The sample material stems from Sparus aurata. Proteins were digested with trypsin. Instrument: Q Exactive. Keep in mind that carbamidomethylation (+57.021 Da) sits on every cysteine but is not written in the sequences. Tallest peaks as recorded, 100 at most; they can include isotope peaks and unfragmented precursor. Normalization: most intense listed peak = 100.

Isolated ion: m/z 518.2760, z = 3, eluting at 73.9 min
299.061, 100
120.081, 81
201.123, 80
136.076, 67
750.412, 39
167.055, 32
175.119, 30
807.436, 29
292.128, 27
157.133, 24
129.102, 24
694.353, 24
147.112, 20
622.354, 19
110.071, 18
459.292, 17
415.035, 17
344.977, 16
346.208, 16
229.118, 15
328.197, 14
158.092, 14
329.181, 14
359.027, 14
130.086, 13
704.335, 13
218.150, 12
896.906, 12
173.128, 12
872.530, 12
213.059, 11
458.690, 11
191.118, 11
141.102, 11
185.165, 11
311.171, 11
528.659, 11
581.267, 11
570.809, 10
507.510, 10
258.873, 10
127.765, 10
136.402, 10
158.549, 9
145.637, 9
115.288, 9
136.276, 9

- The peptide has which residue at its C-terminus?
  Lysine, K.

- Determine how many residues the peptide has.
  Number of residues: 15.

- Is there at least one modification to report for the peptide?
  No, none to report.

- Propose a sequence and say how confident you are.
  FATQANAVGAYIQAK, probability 99%

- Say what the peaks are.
  120.08 = imm. F | 129.10 = y1-H2O | 130.09 = y1-NH3 | 136.08 = imm. Y | 147.11 = y1 | 191.12 = a2 | 201.12 = y2-NH3 | 218.15 = y2 | 292.13 = int(GAY) | 328.20 = y3-H2O | 329.18 = y3-NH3 | 346.21 = y3 | 459.29 = y4 | 622.35 = y5 | 704.34 = b7 | 750.41 = y7

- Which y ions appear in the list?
  y1, y2, y3, y4, y5 and y7.

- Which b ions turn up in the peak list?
  b7.

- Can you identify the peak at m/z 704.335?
  It is b7 at m/z 704.335: the first 7 residues (FATQANA), charge 1+.

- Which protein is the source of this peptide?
  Actinin alpha 4 (ACTN4, A0A671W9K9), residues 710 to 724.